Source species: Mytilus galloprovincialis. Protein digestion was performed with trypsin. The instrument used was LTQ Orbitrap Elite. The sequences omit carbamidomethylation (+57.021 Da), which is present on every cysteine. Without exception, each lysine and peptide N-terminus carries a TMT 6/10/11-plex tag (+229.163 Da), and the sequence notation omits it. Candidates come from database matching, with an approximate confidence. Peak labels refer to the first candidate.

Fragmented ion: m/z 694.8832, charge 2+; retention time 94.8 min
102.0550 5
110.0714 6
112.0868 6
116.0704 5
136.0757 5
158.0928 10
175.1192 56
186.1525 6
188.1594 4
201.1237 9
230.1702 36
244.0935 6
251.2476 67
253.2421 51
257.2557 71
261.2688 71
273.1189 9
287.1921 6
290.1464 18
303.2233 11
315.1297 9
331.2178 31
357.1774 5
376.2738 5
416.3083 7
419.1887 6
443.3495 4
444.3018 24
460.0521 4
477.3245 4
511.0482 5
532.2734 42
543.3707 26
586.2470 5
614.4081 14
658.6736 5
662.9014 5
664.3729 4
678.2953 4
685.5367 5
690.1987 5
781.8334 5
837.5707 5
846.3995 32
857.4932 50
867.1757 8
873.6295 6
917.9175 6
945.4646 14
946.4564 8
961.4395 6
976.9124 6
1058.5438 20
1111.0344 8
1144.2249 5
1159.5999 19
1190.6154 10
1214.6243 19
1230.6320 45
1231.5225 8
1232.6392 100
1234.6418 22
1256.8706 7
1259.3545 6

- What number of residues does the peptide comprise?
  Its length is 10 residues.

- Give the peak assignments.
  175.1192 -> y1 | 857.4932 -> b6 | 532.2734 -> y4 | 230.1702 -> intact tag | 846.3995 -> y7 | 331.2178 -> b1 | 543.3707 -> b3 | 444.3018 -> b2 | 1058.5438 -> y9 | 290.1464 -> y2 | 945.4646 -> y8 | 614.4081 -> b4 | 303.2233 -> a1 | 158.0928 -> y1-NH3 | 315.1297 -> internal AQD | 273.1189 -> y2-NH3 | 416.3083 -> a2 | 112.0868 -> imm R-NH3 | 419.1887 -> y3 | 102.0550 -> imm E | 357.1774 -> internal QDI

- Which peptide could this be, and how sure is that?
  TIVAQDIEDR
Confidence: 99%